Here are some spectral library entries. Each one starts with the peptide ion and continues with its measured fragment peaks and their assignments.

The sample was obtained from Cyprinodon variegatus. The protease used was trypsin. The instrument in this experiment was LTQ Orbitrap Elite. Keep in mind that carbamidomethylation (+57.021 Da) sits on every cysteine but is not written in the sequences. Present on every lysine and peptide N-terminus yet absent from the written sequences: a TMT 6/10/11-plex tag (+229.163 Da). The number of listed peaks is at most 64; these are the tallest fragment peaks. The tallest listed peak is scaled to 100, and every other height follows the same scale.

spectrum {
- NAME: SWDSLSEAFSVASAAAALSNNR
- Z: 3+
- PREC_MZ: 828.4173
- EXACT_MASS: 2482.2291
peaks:
x = 102.055 | rel = 24.6 | annotation = imm E
x = 120.081 | rel = 84.1 | annotation = imm F
x = 147.164 | rel = 17.2
x = 147.431 | rel = 15.7
x = 150.431 | rel = 16.1
x = 159.113 | rel = 17.1
x = 163.939 | rel = 15.3
x = 172.989 | rel = 16.5
x = 175.119 | rel = 21.4 | annotation = y(1)+
x = 182.767 | rel = 20.0
x = 207.113 | rel = 16.7
x = 212.407 | rel = 15.6
x = 217.091 | rel = 57.0
x = 244.439 | rel = 16.0
x = 257.607 | rel = 16.1
x = 258.285 | rel = 19.0
x = 275.070 | rel = 16.7
x = 297.300 | rel = 17.2
x = 306.591 | rel = 15.8
x = 339.389 | rel = 16.3
x = 387.964 | rel = 16.6
x = 402.619 | rel = 20.1
x = 415.241 | rel = 20.2
x = 415.400 | rel = 20.7
x = 429.091 | rel = 36.2
x = 440.820 | rel = 19.1
x = 490.238 | rel = 18.9 | annotation = y(4)+
x = 538.444 | rel = 21.9
x = 588.795 | rel = 20.7
x = 618.309 | rel = 53.4 | annotation = b(3)+
x = 669.415 | rel = 23.7
x = 674.354 | rel = 39.5 | annotation = y(6)+
x = 676.146 | rel = 23.3
x = 687.008 | rel = 23.5
x = 687.331 | rel = 21.9 | annotation = b(4)-H2O+
x = 705.341 | rel = 100.0 | annotation = b(4)+
x = 745.396 | rel = 42.0 | annotation = y(7)+
x = 750.743 | rel = 22.3
x = 762.454 | rel = 24.4
x = 816.432 | rel = 58.5 | annotation = y(8)+
x = 818.425 | rel = 75.6 | annotation = b(5)+
x = 887.448 | rel = 83.2 | annotation = b(6)-H2O+
x = 905.443 | rel = 25.3
x = 906.460 | rel = 26.0
x = 911.817 | rel = 24.5
x = 926.256 | rel = 25.8
x = 985.305 | rel = 32.9
x = 1034.491 | rel = 81.2 | annotation = b(7)+
x = 1045.535 | rel = 61.6 | annotation = y(11)+
x = 1052.931 | rel = 27.2
x = 1095.429 | rel = 26.5
x = 1105.536 | rel = 88.7 | annotation = b(8)+
x = 1106.070 | rel = 33.4
x = 1223.353 | rel = 26.9
x = 1336.853 | rel = 29.7
x = 1344.037 | rel = 29.6
x = 1361.985 | rel = 31.8
x = 1440.614 | rel = 33.9
x = 1470.934 | rel = 28.9
x = 1648.877 | rel = 35.9
x = 1671.794 | rel = 33.6
x = 1695.505 | rel = 33.7
x = 1773.069 | rel = 42.3
x = 1886.797 | rel = 34.2
}
Reliability: confident, 99%